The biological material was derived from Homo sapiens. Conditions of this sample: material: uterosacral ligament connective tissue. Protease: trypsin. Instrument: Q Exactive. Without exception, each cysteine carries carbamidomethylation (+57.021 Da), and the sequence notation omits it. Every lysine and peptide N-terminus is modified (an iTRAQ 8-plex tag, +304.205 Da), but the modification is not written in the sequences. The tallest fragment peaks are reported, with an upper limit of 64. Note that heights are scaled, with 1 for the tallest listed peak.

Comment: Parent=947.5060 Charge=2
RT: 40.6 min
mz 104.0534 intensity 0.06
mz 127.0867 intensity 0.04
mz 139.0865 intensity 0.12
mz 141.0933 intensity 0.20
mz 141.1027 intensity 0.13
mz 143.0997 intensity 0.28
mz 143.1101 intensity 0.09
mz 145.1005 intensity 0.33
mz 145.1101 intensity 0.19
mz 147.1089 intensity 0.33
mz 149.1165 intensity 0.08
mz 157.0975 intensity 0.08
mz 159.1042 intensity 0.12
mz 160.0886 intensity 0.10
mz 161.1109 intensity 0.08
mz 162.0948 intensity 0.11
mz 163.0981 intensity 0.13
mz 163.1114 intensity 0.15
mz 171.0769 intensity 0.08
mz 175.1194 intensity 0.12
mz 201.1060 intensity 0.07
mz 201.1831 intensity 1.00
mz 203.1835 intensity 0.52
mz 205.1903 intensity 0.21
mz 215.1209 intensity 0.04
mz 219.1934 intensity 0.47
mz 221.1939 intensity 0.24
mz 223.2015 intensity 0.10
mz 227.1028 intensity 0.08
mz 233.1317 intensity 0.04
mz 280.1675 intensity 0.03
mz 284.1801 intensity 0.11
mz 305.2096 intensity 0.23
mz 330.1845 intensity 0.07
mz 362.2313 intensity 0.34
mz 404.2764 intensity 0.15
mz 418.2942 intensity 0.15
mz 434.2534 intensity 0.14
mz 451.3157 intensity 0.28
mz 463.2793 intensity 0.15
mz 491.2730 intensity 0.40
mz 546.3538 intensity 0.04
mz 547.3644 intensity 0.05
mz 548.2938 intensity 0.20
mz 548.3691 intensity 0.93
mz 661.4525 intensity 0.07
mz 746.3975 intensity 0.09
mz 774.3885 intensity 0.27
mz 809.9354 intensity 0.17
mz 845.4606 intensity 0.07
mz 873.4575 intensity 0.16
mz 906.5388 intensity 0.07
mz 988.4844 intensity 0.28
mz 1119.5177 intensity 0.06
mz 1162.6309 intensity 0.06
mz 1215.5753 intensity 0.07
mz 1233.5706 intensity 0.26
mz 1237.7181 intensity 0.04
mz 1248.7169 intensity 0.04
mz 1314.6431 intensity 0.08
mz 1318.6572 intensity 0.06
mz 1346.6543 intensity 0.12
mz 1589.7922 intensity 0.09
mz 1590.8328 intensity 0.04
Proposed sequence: GEGPEVDMNLPK
Probability correct: 0.99
Modified residues: only the fixed ones; Elemental formula: C68[13C]14H136N20[15N]2O26S; Backbone bonds with an ion: 10 of 11; Organism: Homo sapiens
Peak annotations: 451.3157 = y1 | 548.3691 = y2 | 661.4525 = y3 | 906.5388 = y5 | 362.2313 = b1 | 491.2730 = b2 | 548.2938 = b3 | 774.3885 = b5 | 873.4575 = b6 | 988.4844 = b7 | 1119.5177 = b8 | 1233.5706 = b9 | 1346.6543 = b10 | 463.2793 = a2 | 746.3975 = a5 | 845.4606 = a6 | 1318.6572 = a10 | 104.0534 = immonium M | 305.2096 = cleaved tag